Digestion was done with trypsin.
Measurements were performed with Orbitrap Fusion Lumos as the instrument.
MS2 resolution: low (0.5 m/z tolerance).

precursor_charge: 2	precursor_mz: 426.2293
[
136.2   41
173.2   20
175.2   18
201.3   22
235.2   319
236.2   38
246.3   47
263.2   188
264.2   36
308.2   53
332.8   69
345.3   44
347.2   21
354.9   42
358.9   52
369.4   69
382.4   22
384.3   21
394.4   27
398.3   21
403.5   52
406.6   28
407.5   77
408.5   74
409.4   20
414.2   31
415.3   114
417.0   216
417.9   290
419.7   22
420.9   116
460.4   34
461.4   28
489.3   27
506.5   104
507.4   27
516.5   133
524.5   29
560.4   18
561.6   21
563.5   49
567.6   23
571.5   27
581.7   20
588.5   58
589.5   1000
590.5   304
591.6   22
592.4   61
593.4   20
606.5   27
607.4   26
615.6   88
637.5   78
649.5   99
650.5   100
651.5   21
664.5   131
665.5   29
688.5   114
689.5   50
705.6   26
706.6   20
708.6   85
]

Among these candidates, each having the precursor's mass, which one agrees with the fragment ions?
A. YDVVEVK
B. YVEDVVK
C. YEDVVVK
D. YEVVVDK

B, i.e. YVEDVVK.

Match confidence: 99%
Annotated peaks:
* 589.5 = y5
* 235.2 = a2
* 590.5 = y5 isotope
* 263.2 = b2
* 688.5 = y6
* 689.5 = y6 isotope
* 246.3 = y2
* 345.3 = y3
* 460.4 = y4
* 489.3 = b4-18
* 606.5 = b5
* 571.5 = y5-18